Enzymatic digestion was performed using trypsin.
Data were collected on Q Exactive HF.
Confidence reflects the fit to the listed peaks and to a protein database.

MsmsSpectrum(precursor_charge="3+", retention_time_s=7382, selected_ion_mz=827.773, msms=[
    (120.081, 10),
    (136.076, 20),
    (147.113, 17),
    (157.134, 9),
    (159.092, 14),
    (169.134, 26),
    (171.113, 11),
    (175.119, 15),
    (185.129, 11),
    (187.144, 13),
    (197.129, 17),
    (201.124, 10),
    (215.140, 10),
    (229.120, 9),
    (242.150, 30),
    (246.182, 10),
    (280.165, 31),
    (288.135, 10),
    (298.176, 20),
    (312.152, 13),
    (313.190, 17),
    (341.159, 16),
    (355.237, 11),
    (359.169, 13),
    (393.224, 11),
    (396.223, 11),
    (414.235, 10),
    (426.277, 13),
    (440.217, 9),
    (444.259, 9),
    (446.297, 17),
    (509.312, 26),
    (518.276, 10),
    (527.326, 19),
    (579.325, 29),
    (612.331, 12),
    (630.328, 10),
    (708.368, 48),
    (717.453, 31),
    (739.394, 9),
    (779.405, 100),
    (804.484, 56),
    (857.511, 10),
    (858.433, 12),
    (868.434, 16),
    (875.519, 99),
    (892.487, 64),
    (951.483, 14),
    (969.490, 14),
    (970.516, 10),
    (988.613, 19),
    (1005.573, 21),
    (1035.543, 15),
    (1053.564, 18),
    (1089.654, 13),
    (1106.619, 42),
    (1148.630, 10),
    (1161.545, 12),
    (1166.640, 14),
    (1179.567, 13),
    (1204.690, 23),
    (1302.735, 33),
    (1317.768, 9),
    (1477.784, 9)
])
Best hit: WTAISALDYGTPVTLIAESVFAR (0.99)
Modifications: none; Cleavages seen: 13 of 22; Observed mass: 2480.297 Da; Order taken from the database: W1-T2, I4-A6, L7-D8, Y9-T11, P12-V13, S19-V20, F21-A22
Peak annotations: y7 = 779.405, y8 = 892.487, y6 = 708.368, y10 = 1106.619, y12 = 1302.735, internal TPV-H2O = 280.165, y5 = 579.325, y9 = 1005.573, internal TPV = 298.176, Imm-Y = 136.076, y20-NH3++ = 1053.564, b3-H2O = 341.159, y1 = 175.119, Imm-W = 159.092, b3 = 359.169, b11 = 1179.567, b8 = 858.433, b11-H2O = 1161.545, y3 = 393.224, b6 = 630.328, Imm-F = 120.081, b2 = 288.135